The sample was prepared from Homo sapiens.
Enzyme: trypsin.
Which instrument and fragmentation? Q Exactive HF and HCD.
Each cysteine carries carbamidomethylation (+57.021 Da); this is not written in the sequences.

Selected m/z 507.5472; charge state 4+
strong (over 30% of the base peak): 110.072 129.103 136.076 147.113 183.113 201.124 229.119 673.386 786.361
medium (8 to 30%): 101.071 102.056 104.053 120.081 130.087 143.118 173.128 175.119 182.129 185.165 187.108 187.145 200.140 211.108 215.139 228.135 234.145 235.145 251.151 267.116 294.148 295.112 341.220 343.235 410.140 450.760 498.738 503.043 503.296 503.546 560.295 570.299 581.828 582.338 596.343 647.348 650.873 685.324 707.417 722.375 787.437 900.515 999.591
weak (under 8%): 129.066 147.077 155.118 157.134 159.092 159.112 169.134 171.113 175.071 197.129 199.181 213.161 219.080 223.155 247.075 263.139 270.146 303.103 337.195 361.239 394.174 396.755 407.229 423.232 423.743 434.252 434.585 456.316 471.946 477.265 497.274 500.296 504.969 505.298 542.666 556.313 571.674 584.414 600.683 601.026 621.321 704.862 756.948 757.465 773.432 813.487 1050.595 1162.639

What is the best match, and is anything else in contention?
QVSSLVLHIEEAHKLPVK
Reliability: 99%

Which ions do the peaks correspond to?
129.103 y1-H2O
147.113 y1
110.072 imm H
900.515 y16^2+
228.135 b2
130.087 y1-NH3
650.873 y11^2+
200.140 a2
343.235 y3
722.375 b13^2+
707.417 y12^2+
503.296 precursor-NH3^4+
582.338 y10^2+
503.546 precursor-NH3^4+ isotope
503.043 precursor-H2O^4+
101.071 a1
596.343 b6-H2O
211.108 b2-NH3
102.056 imm E
756.948 y13^2+
542.666 y14^3+
497.274 b5-H2O
434.585 y11^3+ isotope
396.755 y7^2+
434.252 y11^3+
1050.595 y9
813.487 y14^2+
361.239 y6^2+
571.674 y15^3+
423.743 b8-H2O^2+
504.969 y13^3+
456.316 y4
471.946 y12^3+
600.683 y16^3+
584.414 y5